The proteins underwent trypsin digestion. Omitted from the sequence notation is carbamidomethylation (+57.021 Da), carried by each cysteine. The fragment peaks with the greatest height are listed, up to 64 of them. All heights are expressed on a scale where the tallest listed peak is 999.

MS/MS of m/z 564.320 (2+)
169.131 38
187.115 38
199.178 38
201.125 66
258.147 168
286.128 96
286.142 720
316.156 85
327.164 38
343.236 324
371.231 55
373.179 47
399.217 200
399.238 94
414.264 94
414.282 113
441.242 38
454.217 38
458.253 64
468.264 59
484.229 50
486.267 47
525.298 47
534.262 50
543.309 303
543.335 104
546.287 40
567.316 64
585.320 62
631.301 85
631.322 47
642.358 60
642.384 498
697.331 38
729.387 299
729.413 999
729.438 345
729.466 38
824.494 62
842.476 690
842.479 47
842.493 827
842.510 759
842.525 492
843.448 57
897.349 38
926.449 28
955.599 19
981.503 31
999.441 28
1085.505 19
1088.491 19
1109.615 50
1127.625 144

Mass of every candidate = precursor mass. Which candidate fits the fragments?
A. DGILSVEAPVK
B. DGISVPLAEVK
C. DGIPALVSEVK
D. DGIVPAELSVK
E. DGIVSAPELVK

A.

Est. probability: 0.99
Interpreted peaks:
a3: 258.147
b3: 286.142
y3: 343.236
b4: 399.217
y4: 414.264
y5-H2O: 525.298
y5: 543.309
b6-H2O: 567.316
b6: 585.320
y6: 642.384
y7: 729.413
y8-H2O: 824.494
y8: 842.493
y9: 955.599
p: 1127.625